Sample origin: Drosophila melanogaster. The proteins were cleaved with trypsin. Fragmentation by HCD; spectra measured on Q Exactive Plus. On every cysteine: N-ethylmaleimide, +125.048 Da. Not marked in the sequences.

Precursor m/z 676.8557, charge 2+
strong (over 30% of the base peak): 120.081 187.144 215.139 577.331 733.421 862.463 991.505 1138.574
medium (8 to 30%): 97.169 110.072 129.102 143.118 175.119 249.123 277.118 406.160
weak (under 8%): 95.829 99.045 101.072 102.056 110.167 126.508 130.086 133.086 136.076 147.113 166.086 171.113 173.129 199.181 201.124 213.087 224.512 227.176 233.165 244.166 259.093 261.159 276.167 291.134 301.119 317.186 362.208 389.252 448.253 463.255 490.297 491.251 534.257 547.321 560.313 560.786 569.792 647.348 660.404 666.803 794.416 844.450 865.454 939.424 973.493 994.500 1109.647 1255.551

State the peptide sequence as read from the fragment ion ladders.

Given a precursor m/z of 676.8557 and a charge of 2+, the neutral mass equals 1351.697 Da.

Starting from water plus a proton (19.018), the y series reads from the C-terminus:
y1 175.119: +156.101 = R
y2 276.167: +101.048 = T
y3 389.252: +113.085 = L/I
y4 490.297: +101.045 = T
y5 577.331: +87.034 = S
y? 733.421: +156.090 = possibly R, or G + V (order not shown)
y? 862.463: +129.042 = E
y? 991.505: +129.042 = E
y? 1138.574: +147.069 = F
From the last y ion up to MH+: 214.13 = possibly L/I + T (order not shown)

Series: b; read from: N-terminus; start: a proton (1.007):
b2 215.139: +214.132 = possibly L/I + T (order not shown)
b3 362.208: +147.069 = F
b4 491.251: +129.043 = E

Together the steps give <214.132>FEE<156.090>STLTR, with each open stretch written as its mass. L = Leu or Ile.

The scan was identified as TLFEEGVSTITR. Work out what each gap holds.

- TL: calculated 214.132, observed 214.132
- GV: calculated 156.090, observed 156.090
The whole peptide comes to 1351.698 Da, against 1351.697 measured.

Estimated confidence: 99%
Fragment matches:
- 102.056: imm E
- 120.081: imm F
- 175.119: y1
- 187.144: a2
- 215.139: b2
- 233.165: internal-LF-28
- 249.123: internal-FE-28
- 259.093: internal-EE
- 261.159: internal-LF
- 276.167: y2
- 277.118: internal-FE
- 362.208: b3
- 389.252: y3
- 406.160: internal-FEE
- 463.255: a4
- 490.297: y4
- 491.251: b4
- 560.786: y10-18(2+)
- 569.792: y10(2+)
- 577.331: y5
- 733.421: y7
- 844.450: y8-18
- 862.463: y8
- 973.493: y9-18
- 991.505: y9
- 1138.574: y10